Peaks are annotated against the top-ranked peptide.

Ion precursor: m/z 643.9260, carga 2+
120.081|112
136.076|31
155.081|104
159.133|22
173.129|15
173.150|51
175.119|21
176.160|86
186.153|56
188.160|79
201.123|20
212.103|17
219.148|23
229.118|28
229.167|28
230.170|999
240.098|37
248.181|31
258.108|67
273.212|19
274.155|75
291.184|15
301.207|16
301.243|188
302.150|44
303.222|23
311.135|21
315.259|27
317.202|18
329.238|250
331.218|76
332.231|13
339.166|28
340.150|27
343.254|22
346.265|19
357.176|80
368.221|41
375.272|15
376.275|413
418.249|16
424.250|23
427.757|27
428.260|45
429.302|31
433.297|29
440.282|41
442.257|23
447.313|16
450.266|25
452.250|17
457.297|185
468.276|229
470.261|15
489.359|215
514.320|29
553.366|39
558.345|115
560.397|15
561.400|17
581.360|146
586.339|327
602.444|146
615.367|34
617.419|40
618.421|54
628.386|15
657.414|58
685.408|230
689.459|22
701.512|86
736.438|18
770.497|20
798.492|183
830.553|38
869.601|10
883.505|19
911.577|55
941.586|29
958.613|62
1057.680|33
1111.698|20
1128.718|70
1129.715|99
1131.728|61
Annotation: y1 376.275; y2 489.359; y3 602.444; y4 701.512; y5 830.553; y6 958.613; b1 329.238; b2 457.297; b3 586.339; b4 685.408; b5 798.492; b6 911.577; y6-NH3 941.586; a1 301.243; a2 429.302; a3 558.345; a4 657.414; a5 770.497; int(EV-CO) 201.123; int(EV) 229.118; int(QE-H2O) 240.098; int(QE) 258.108; int(QEV-H2O) 339.166; int(QEV) 357.176; int(QEVL) 470.261; tag ion 230.170
Candidate peptides:
  [+229.1629]-VQEVLLK[+229.1629] [0.99]
Calculated monoisotopic mass: 1285.8375 Da; Precursor mass error: -0.1 ppm; Bonds covered: 6 of 6; Source protein: Hypoxia up-regulated protein 1 (Hyou1, Q9JKR6); Protein positions: 392-398; Species: Mus musculus; Neutral mass: 1285.837 Da; Order not fixed by the main ion series: none

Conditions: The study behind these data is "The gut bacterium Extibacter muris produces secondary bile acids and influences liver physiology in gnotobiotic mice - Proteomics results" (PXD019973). The sample under study is from Mus musculus. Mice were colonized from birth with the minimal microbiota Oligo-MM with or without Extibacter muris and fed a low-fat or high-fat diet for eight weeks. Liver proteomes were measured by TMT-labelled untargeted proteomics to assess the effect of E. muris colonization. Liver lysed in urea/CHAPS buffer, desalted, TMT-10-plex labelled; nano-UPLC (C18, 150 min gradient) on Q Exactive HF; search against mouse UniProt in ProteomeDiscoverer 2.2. Sample conditions: material: liver. Protein digestion was performed with trypsin. Measured on Q Exactive HF.